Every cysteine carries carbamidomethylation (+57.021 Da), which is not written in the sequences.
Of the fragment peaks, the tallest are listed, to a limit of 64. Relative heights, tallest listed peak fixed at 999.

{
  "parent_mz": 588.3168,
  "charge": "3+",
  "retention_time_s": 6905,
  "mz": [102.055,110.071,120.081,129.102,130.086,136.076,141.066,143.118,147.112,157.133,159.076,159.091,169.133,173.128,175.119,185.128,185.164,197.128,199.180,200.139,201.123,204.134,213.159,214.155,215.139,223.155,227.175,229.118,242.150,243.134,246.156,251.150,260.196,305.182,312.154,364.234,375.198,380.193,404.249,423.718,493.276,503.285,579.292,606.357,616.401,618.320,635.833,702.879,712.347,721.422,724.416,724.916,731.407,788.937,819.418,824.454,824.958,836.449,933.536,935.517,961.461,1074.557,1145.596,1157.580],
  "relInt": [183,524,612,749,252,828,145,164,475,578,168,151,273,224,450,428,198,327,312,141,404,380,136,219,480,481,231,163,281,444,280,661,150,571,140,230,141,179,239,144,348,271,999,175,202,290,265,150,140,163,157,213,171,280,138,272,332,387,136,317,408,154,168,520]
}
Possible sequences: none found

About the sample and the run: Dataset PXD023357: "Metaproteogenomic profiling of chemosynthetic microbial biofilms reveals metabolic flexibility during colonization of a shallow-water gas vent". Recorded for this sample: organism: microbial mat metagenome (Epsilon- and Gammaproteobacteria); material: filamentous microbial biofilm; setting: shallow-water marine gas vent, about 3 m depth; extract: total protein, Laemmli buffer and urea, in-gel trypsin digest; method: label-free nanoLC-MS/MS, C18, Q Exactive HF, data-dependent acquisition. The digest was prepared with trypsin.